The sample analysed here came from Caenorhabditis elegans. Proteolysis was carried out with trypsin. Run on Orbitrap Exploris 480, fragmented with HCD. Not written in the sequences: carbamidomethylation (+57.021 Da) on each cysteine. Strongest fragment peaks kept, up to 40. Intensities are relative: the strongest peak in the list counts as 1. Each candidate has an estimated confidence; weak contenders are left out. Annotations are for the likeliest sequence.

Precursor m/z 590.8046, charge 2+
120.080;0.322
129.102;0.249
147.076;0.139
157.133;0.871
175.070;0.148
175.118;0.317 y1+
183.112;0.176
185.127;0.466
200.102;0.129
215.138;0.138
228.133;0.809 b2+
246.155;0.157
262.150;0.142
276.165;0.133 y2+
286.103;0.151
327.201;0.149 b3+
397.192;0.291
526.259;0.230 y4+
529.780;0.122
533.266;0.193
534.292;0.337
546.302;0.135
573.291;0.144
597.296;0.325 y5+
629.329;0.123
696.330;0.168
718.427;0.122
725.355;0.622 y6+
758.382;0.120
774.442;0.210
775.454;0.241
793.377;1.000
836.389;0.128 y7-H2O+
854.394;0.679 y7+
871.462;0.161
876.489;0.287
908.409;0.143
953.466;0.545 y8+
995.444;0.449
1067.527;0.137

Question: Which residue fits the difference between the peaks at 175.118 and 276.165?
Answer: The gap is 101.047, which matches threonine (T), residue mass 101.048.

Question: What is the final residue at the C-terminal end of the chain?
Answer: Arginine, symbol R.

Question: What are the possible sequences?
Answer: LNVEQASYTR
Match probability: 90%
Competing matches: -